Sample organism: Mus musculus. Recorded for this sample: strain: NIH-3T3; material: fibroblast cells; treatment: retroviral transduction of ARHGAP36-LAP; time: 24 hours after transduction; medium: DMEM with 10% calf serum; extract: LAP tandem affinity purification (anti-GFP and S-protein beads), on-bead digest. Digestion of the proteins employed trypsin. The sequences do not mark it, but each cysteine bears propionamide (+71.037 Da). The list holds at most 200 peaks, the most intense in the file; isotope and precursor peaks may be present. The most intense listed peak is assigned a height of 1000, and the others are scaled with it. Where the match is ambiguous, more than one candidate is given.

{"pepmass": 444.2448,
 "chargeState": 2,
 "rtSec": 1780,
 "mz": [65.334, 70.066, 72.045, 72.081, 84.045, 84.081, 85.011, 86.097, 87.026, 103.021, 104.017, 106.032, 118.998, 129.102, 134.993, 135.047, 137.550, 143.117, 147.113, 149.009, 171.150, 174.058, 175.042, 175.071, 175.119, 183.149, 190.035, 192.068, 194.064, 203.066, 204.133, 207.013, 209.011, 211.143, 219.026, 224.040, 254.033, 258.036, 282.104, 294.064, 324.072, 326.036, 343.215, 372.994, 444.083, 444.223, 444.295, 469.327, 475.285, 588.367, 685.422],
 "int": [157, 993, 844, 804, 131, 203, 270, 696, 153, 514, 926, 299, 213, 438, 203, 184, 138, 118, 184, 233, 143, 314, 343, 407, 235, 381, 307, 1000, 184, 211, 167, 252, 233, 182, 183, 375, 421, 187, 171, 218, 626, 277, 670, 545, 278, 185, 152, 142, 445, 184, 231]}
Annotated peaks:
y1 +K	147.113
y2 +G	204.133
y5 +GTL	475.285
y6 +I	588.367
y7 +P	685.422
y7^2+	343.215
b2 +DS	203.066
y1-H2O	129.102
b3-H2O	282.104
a2	175.071
immonium P	70.066
immonium K-NH3	84.081
immonium L/I	86.097
Best hit: DSPIGTLGK [secure]
Formula: C38H66N10O14
Error: -1.1 ppm
Matched intensity: 29%
From protein: Microtubule cross-linking factor 1 (Mtcl1, Q3UHU5)
Location: 912-920
Protein's organism: Mus musculus